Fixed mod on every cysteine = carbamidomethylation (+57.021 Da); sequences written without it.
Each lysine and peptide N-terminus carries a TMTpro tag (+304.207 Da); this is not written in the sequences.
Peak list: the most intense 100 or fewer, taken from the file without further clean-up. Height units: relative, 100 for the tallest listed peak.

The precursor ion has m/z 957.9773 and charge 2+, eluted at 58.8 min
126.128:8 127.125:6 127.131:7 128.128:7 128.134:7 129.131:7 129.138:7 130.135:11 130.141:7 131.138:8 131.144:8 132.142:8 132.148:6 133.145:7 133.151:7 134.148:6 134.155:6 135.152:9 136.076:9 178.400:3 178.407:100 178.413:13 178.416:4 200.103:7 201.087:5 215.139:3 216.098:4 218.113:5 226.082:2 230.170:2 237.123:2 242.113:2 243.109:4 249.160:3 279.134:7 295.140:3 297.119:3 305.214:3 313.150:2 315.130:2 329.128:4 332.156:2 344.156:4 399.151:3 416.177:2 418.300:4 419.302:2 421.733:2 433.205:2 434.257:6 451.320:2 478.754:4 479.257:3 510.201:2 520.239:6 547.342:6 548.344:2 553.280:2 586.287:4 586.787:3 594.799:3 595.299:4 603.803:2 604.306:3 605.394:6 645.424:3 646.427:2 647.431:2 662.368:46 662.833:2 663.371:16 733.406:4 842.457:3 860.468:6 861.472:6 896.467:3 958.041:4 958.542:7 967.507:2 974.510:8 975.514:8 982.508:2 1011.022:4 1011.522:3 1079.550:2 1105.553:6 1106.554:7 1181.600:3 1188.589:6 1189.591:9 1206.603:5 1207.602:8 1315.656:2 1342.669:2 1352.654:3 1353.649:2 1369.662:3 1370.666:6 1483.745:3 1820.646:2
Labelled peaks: 218.113: y2 +QA, 332.156: y3 +N, 433.205: y4 +T, 434.257: b1 +E, 547.342: b2 +L, 662.368: b3 +D, 860.468: b5 +PT, 974.510: b6 +N, 1105.553: b7 +M, 1206.603: b8 +T, 1369.662: b9 +Y, 200.103: y2-H2O, 201.087: y2-NH3, 315.130: y3-NH3, 416.177: y4-NH3, 842.457: b5-H2O, 1188.589: b8-H2O, 295.140: internal PTN-H2O, 313.150: internal PTN, 344.156: internal TNQ, 510.201: internal NMTY, 136.076: immonium Y, 305.214: tag ion, 126.128: tag reporter, 127.125: tag reporter, 127.131: tag reporter, 128.128: tag reporter, 128.134: tag reporter, 129.131: tag reporter, 129.138: tag reporter, 130.135: tag reporter, 130.141: tag reporter, 131.138: tag reporter, 131.144: tag reporter, 132.142: tag reporter, 132.148: tag reporter, 133.145: tag reporter, 133.151: tag reporter, 134.148: tag reporter, 134.155: tag reporter, 135.152: tag reporter, 548.344: b2 iso1, 663.371: b3 iso1, 861.472: b5 iso1, 975.514: b6 iso1, 1106.554: b7 iso1, 1189.591: b8-H2O iso1, 1207.602: b8 iso1
Possible sequences:
1. ELDPTNMTYITNQA - 99%
Modifications: only the fixed ones | Monoisotopic mass: 1913.9365 Da | Intensity explained: 55% | Cleavages seen: 11 of 13 | Protein: Stress-induced-phosphoprotein 1 (STIP1, P31948) | Position in protein: 253-266 | Stretches of unproven order: P4-T5, Q13-A14

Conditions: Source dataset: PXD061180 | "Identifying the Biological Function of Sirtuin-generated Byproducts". Taxon: Homo sapiens. The sample: strain: HCT116; material: cell lysate; extract: soluble fraction after 48-58 °C heat gradient; multiplexed treatments: water control, O-acetyl-ADP-ribose, ADP-ribose, nicotinamide, NAD, AMP (1 mM each). For digestion, trypsin was used. Mass spectrometer: Orbitrap Fusion Lumos. Fragmentation method: HCD.